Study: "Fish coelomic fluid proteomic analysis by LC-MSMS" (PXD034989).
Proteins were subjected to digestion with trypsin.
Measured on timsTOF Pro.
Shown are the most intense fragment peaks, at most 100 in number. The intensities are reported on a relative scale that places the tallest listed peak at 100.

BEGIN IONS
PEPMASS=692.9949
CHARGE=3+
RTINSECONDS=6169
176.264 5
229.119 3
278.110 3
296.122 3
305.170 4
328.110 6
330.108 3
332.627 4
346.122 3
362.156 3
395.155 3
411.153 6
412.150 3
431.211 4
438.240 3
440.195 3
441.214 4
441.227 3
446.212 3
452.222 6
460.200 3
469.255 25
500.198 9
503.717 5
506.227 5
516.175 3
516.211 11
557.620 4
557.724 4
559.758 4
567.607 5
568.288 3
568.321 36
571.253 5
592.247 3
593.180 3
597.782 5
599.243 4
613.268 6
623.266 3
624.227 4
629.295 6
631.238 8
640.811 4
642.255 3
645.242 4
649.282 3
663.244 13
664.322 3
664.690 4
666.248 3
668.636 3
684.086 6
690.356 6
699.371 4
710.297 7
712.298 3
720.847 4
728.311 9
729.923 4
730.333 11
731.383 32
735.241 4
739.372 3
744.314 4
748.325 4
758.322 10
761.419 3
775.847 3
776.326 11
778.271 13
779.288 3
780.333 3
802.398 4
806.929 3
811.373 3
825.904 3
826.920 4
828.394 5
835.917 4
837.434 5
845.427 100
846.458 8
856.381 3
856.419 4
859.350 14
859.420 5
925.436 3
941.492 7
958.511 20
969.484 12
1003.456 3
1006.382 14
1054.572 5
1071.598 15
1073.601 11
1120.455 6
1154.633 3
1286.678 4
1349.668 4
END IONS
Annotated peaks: {"y3": 469.255, "y4": 568.321, "y5": 731.383, "y6": 845.427, "y7": 958.511, "y8": 1071.598, "y10": 1349.668, "b2": 229.119, "b7": 728.311, "b8": 859.350, "b9": 1006.382, "y3-NH3": 452.222, "y6-NH3": 828.394, "y7-NH3": 941.492, "y8-NH3": 1054.572, "y9-CH4SO": 1154.633, "b7-H2O": 710.297, "int. DPD": 328.110, "int. PDTAM": 516.211, "int. PDTAMM[+15.9949]": 663.244}
Best match: DLDPDTAMM[+15.9949]LINYVFFR
Reliability: 0.95
Monoisotopic mass: 2075.9696 Da | Matched intensity: 48% | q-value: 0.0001 | Measured neutral mass: 2075.963 Da